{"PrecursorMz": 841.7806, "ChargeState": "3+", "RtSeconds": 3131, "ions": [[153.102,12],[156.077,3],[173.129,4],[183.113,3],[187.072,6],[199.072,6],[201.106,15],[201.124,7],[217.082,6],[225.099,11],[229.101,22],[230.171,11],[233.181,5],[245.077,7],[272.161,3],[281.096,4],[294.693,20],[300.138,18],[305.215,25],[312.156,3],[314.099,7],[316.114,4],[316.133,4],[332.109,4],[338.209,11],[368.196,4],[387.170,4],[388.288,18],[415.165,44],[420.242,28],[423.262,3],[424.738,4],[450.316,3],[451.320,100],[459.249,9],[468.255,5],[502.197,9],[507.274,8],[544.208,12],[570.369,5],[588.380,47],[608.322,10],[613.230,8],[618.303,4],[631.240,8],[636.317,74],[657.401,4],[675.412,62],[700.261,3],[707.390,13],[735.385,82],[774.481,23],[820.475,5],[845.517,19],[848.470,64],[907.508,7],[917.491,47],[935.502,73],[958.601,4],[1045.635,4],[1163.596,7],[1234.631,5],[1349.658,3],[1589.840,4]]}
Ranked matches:
  (+304.21)-DSEVLSPMADESLAVSHK(+304.21) (0.99)
Mods: a TMTpro tag on the N-terminus and a TMTpro tag on K18 | Elemental formula: C96[13C]14H181N23[15N]4O37S | Calculated mass: 2522.3183 Da | Error: +0.6 ppm | Matched intensity: 90% | Observed mass: 2522.320 Da | Stretches of unproven order: P7-M8
Identified fragments: int(LS-CO) 173.129, int(LS-H2O) 183.113, int(AD) 187.072, int(SE-H2O) 199.072, int(PM-CO) 201.106, int(LS) 201.124, int(SE) 217.082, int(SH) 225.099, int(PM) 229.101, int(DE) 245.077, int(SLA) 272.161, y2^2+ 294.693, int(PMA) 300.138, cleaved tag 305.215, int(DES-H2O) 314.099, int(ADE) 316.114, int(SPM) 316.133, int(DES) 332.109, y3^2+ 338.209, int(SPMA) 387.170, int(PMAD) 415.165, b1 420.242, y5^2+ 423.262, y1 451.320, b2 507.274, int(PMADE) 544.208, y2-H2O 570.369, y2 588.380, a3 608.322, b3-H2O 618.303, int(PMADES) 631.240, b3 636.317, y3-H2O 657.401, y3 675.412, a4 707.390, b4 735.385, y4 774.481, a5 820.475, y5 845.517, b5 848.470, a6 907.508, b6-H2O 917.491, b6 935.502, y6 958.601, y7 1045.635, b8 1163.596, b9 1234.631, b10 1349.658

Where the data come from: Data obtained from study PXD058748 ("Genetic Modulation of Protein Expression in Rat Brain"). The sample analysed here came from Rattus norvegicus. The sample: material: whole brain. Enzyme used for proteolysis: trypsin. Instrument and fragmentation method: Orbitrap Fusion, HCD.